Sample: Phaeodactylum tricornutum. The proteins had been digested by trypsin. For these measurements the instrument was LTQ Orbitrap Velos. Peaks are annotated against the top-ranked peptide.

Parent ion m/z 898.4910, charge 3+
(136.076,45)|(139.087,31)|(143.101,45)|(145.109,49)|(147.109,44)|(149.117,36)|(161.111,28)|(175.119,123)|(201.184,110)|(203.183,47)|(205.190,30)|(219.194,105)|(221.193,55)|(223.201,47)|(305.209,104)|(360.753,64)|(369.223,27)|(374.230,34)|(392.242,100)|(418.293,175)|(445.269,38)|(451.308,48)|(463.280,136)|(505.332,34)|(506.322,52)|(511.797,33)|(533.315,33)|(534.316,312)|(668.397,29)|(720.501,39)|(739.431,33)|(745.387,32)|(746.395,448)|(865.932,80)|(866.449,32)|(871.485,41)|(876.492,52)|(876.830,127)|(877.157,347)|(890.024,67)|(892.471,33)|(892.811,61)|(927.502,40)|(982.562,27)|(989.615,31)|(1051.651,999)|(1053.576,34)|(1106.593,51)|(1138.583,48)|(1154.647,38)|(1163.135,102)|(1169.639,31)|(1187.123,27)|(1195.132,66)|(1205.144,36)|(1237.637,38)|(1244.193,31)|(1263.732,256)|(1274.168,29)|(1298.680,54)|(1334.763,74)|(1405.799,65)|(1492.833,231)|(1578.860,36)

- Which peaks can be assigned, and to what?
  precursor-CH4SO³⁺ at 877.16 | b1 at 418.29 | y1 at 175.12 | tag ion at 305.21 | b16-NH3²⁺ at 1195.13 | y3²⁺ at 360.75 | precursor-NH3³⁺ at 892.81 | b9 at 1298.68 | y17-CH4SO²⁺ at 1106.59 | y17²⁺ at 1138.58 | Imm-Y at 136.08 | b6 at 927.50 | y3 at 720.50 | y7 at 1154.65 | b2 at 505.33 | b4 at 739.43 | b8 at 1169.64 | b3 at 668.40 | y5 at 982.56

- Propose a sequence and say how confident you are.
  [iTRAQ8plex]-ISYATSLEELQTAM[Oxidation]DK[iTRAQ8plex]LR, 99%